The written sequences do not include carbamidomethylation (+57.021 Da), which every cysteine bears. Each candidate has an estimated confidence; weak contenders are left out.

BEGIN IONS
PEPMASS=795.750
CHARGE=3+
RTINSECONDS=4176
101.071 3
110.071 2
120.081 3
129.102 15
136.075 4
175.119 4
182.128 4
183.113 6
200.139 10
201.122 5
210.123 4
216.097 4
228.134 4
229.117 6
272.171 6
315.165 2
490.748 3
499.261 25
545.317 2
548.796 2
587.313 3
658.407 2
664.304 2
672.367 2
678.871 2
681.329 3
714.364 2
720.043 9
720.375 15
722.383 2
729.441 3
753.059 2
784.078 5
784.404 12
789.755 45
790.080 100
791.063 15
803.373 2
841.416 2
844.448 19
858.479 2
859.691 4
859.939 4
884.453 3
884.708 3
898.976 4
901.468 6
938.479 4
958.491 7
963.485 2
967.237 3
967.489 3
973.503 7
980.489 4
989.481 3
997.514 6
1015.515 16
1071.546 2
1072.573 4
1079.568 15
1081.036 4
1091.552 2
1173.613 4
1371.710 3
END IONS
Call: QVKNNNPFSFLVPPQESQRR
Confidence in the match: 0.99
Modifications: none; Theoretical neutral mass: 2384.2349 Da; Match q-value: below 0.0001; Measured neutral mass: 2384.228 Da
Peak assignments: 790.080 = precursor-NH3+++ | 789.755 = precursor-H2O+++ | 499.261 = y(8)++ | 844.448 = y(14)++ | 1015.515 = y(17)++ | 1079.568 = y(18)++ | 720.375 = y(18)+++ M+1 | 200.139 = a(2) | 720.043 = y(18)+++ | 958.491 = y(16)++ | 997.514 = y(8) | 901.468 = y(15)++ | 175.119 = y(1) | 980.489 = y(8)-NH3 | 228.134 = b(2) | 216.097 = internal SQ | 210.123 = b(2)-H2O | 101.071 = a(1) | 120.081 = Imm-F | 681.329 = b(6)-NH3 | 1371.710 = b(12)-NH3 | 490.748 = y(8)-NH3++ | 722.383 = y(12)++ | 548.796 = y(9)++ | 753.059 = y(19)+++ | 678.871 = y(11)++

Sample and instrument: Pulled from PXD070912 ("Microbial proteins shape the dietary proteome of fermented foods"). The sample: material: tempeh; extract: SDS lysate, S-Trap tryptic peptides. The digesting enzyme was trypsin. Fragment spectra were generated by HCD and measured on Orbitrap Exploris 480.